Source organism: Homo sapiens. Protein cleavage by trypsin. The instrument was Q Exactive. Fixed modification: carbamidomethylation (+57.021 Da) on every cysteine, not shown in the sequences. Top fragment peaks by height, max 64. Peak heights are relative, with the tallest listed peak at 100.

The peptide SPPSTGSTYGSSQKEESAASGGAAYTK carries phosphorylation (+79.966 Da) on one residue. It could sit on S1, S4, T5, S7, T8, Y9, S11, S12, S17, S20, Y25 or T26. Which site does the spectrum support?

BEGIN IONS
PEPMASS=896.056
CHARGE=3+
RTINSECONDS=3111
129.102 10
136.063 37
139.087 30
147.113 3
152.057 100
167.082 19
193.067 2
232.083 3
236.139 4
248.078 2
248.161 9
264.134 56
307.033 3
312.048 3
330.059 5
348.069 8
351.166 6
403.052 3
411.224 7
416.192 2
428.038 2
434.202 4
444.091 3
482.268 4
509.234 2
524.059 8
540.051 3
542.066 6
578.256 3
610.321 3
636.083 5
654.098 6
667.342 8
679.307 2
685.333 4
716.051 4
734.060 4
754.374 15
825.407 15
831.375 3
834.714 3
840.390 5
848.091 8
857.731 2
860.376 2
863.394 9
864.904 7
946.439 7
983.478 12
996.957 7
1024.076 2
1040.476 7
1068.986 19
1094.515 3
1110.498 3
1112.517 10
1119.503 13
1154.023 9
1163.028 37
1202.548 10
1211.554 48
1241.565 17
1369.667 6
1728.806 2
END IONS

The modified site is S1, giving S[+79.9663]PPSTGSTYGSSQKEESAASGGAAYTK. Fits S1, not S4: y24++ at 1163.028 and y25++ at 1211.554. The site that agrees with y23++ at 1119.503, y24++ at 1163.028 and y25++ at 1211.554 is S1 and not T5. The ions y22++ at 1068.986, y24++ at 1163.028 and y25++ at 1211.554 fit S1 and not S7.

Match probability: 98%
Peak annotations: y1+ 147.11; y2+ 248.16; y3+ 411.22; y6+ 610.32; y7+ 667.34; y8+ 754.37; y9+ 825.41; y11+ 983.48; y12+ 1112.52; y13+ 1241.57; y14+ 1369.67; y14++ 685.33; y18+ 1728.81; y18++ 864.90; y19++ 946.44; y20++ 996.96; y21++ 1040.48; y22++ 1068.99; y23++ 1119.50; y24++ 1163.03; y25++ 1211.55; y26+++ 840.39; y1-H2O+ 129.10; y12-H2O+ 1094.52; y23-H2O++ 1110.50; y24-H2O++ 1154.02; y25-H2O++ 1202.55; b2-H3PO4+ 167.08; b3-H3PO4+ 264.13; b4-H3PO4+ 351.17; b6-H3PO4+ 509.23; b9-H3PO4+ 860.38; p-H3PO4+++ 863.39